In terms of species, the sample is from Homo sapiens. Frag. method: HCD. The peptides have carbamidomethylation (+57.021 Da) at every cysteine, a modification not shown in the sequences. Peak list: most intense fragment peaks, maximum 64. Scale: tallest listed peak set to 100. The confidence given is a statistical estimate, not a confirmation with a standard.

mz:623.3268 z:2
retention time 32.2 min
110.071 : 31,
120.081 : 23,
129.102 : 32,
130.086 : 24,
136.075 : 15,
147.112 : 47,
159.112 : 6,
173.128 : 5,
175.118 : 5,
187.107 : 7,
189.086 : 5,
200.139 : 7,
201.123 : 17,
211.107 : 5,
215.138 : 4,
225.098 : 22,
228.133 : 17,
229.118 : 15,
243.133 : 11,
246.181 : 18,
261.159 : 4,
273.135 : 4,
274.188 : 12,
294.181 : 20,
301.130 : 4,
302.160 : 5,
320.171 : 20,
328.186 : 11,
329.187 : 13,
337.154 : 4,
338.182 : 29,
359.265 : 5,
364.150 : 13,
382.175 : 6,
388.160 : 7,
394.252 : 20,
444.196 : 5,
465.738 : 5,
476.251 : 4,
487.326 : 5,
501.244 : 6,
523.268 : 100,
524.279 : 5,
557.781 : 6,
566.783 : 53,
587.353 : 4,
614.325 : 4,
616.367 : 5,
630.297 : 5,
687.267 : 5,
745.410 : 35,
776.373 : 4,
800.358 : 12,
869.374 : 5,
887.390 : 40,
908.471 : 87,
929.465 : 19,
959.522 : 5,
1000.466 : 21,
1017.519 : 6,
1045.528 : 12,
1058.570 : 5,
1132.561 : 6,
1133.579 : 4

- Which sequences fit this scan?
  ISHYEEQLVK
Confidence in the match: near certain, 99%

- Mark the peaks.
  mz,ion
110.071,imm. H
129.102,y1-H2O
130.086,y1-NH3
136.075,imm. Y
147.112,y1
173.128,a2
201.123,b2
225.098,int. SH
246.181,y2
273.135,int. HY-CO
301.130,int. HY
320.171,b3-H2O
338.182,b3
359.265,y3
388.160,int. SHY
444.196,b7++
487.326,y4
501.244,b4
523.268,y8++
557.781,y9-H2O++
566.783,y9++
614.325,parent-H2O++
616.367,y5
745.410,y6
869.374,b7-H2O
887.390,b7
908.471,y7
1000.466,b8
1045.528,y8
1132.561,y9